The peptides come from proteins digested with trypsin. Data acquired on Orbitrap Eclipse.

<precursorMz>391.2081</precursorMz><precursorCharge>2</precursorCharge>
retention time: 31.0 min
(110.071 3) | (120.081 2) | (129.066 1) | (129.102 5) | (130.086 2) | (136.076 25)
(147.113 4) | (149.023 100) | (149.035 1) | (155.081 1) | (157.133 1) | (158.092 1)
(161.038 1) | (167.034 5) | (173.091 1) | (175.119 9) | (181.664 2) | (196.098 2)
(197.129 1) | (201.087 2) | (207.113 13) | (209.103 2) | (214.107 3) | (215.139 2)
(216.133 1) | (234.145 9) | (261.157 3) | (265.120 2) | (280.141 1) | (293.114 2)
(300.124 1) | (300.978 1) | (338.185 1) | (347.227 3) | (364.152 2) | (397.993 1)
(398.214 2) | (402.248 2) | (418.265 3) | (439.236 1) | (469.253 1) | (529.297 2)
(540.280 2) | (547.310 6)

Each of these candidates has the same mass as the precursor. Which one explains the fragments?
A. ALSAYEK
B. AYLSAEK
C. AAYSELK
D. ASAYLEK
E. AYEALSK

(E)

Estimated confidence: 0.99
Explained peaks:
mz,ion
129.102,y1-H2O+
130.086,y1-NH3+
136.076,imm Y
147.113,y1+
207.113,a2+
216.133,y2-H2O+
234.145,y2+
347.227,y3+
364.152,b3+
418.265,y4+
529.297,y5-H2O+
547.310,y5+